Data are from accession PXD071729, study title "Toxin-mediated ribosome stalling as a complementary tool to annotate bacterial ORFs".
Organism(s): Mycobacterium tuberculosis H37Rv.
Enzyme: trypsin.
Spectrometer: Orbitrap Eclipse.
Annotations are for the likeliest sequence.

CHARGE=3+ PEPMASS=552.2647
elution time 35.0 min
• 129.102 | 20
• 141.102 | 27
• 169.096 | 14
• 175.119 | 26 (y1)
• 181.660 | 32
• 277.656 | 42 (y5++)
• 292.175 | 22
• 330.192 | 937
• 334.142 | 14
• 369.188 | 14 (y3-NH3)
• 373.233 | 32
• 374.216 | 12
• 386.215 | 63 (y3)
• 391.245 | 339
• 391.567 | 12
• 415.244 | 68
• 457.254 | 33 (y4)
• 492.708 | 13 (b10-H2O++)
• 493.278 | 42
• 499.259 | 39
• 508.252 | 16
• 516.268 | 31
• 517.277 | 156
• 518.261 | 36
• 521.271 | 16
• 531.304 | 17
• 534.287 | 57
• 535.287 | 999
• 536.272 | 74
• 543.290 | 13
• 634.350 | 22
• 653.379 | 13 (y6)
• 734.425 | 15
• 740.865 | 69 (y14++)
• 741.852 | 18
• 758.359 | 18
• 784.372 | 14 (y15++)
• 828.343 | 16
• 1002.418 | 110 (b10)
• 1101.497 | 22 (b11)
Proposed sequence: SSGSARPDEDVPAPNR, probability 0.90
Theoretical neutral mass: 1653.7707 Da
Mass error: +1.0 ppm
Matched intensity: 12%
Backbone bonds with an ion: 7 of 15
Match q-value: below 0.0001
Source protein: HTH-type transcriptional activator FasR (fasR, O05858)
Protein's organism: Mycobacterium tuberculosis
Order not fixed by the main ion series: G3-D10, P14-N15